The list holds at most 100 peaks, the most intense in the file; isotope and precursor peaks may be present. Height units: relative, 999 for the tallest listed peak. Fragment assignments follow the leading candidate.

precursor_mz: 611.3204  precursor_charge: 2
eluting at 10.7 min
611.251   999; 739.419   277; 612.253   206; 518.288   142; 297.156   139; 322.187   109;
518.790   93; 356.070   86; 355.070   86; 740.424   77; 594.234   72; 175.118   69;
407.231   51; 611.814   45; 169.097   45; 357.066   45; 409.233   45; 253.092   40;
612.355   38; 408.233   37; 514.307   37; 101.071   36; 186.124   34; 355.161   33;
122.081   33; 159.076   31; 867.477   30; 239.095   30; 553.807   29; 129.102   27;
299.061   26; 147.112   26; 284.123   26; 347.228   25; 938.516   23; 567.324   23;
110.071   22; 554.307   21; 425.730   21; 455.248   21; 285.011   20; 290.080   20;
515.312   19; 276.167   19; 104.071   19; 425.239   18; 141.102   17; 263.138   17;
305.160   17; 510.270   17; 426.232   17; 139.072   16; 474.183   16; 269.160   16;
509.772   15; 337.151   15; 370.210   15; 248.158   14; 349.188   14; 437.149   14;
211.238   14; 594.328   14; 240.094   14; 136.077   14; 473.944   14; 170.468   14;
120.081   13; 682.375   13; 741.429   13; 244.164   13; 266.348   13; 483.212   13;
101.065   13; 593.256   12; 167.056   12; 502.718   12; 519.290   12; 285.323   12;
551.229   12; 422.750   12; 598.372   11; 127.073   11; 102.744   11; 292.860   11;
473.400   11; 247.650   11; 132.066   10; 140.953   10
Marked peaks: y6 = 739.419, y9++ = 518.288, internal PAQ = 297.156, y9++ isotope = 518.790, y6 isotope = 740.424, y1 = 175.118, y4 = 514.307, immonium Q = 101.071, b4 = 355.161, a2 = 159.076, y7 = 867.477, y10++ = 553.807, b3 = 284.123, y8 = 938.516, y10++ isotope = 554.307, y7-NH3++ = 425.730, y4 isotope = 515.312, y9-NH3++ isotope = 510.270, y7-NH3++ isotope = 426.232, y9-NH3++ = 509.772, b4-H2O = 337.151, y6++ = 370.210, y6 2nd isotope = 741.429, b5 = 483.212, y9++ 2nd isotope = 519.290
Best hit: DAPAQPQPNKR [99%]
Formula: C51H84N18O17; Calculated monoisotopic mass: 1220.6262 Da; Share of listed intensity explained: 31%; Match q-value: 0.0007; Order taken from the database: P6-Q7, P8-K10

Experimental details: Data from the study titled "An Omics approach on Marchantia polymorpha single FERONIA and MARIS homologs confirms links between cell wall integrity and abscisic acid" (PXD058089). The sample was prepared from Marchantia polymorpha. The protease here was trypsin. How were the spectra acquired? On Q Exactive Plus, using HCD.